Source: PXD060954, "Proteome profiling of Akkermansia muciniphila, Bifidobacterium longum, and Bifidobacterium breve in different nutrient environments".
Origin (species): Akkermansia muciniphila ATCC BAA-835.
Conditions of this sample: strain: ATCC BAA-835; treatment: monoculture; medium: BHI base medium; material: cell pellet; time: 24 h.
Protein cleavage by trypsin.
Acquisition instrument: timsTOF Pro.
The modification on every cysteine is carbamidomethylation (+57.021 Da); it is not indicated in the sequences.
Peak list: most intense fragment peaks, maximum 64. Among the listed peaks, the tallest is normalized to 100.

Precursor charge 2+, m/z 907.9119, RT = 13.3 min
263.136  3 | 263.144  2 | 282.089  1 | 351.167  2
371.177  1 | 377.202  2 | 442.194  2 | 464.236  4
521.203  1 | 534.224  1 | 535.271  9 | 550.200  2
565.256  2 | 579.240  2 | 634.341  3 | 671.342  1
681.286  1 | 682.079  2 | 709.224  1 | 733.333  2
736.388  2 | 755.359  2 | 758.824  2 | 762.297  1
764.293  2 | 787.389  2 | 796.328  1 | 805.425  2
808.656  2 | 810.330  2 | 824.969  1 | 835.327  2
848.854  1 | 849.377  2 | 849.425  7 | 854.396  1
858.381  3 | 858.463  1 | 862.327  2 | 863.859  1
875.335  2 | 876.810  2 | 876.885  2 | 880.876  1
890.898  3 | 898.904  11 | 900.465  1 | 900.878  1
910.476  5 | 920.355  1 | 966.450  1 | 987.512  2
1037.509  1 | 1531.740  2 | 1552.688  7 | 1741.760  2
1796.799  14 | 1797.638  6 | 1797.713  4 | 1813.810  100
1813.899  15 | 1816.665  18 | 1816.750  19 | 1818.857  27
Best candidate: VYSNDGGSWNTVASTEK
Probability correct: 99%
Alternative assignments: -
Modified residues: none
Monoisotopic mass: 1813.8119 Da
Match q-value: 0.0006
Species: Akkermansia muciniphila
Order taken from the database: N4-D5, G6-W9, N10-T11, T15-K17
What each peak is:
263.136,b2
377.202,y3
464.236,y4
535.271,y5
579.240,b5
634.341,y6
733.333,y14++
762.297,b8-H2O
849.377,y16-H2O++
849.425,y8
858.381,y16++
898.904,prec-H2O++
1552.688,y15